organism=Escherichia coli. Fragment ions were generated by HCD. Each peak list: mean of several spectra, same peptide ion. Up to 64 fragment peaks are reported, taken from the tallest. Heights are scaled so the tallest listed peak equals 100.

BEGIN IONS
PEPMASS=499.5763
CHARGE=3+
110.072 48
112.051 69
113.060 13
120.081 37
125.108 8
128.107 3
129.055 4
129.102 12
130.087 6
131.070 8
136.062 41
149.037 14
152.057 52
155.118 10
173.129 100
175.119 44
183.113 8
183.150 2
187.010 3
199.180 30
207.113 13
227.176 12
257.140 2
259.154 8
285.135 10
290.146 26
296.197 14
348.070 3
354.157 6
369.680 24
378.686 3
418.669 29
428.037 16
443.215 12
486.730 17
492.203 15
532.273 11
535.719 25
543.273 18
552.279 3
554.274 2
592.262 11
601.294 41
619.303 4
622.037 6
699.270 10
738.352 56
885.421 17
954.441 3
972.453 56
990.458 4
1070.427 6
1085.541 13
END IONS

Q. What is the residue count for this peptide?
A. 12 residues long.

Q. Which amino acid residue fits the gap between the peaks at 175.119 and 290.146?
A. A difference of 115.027 is observed; it matches aspartate (D), residue mass 115.027.

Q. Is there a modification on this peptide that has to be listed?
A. Yes. What should be reported: phosphorylation on H7.

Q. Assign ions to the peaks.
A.
173.129  a2
110.072  imm. H
175.119  y1
601.294  y5-H2O
120.081  imm. F
199.180  int II-CO
418.669  y6²⁺
290.146  y2
535.719  y8²⁺
492.203  y7²⁺
296.197  b3-H2O
227.176  int II
592.262  y9²⁺
532.273  y4
183.113  b2-H2O
1070.427  y8
619.303  y5

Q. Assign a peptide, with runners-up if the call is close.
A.
  LSIISFH[Phospho]SLEDR (99%)

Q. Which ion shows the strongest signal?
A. The annotation at m/z 173.129 is a2, which stands for the first 2 residues (LS), charge 1+, minus CO.

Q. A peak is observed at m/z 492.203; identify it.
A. Ion: y7²⁺. m/z: 492.203. Corresponds to the last 7 residues (FHSLEDR), charge 2+.

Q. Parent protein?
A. Ribosomal RNA small subunit methyltransferase H (rsmH, P60390), residues 236 to 247.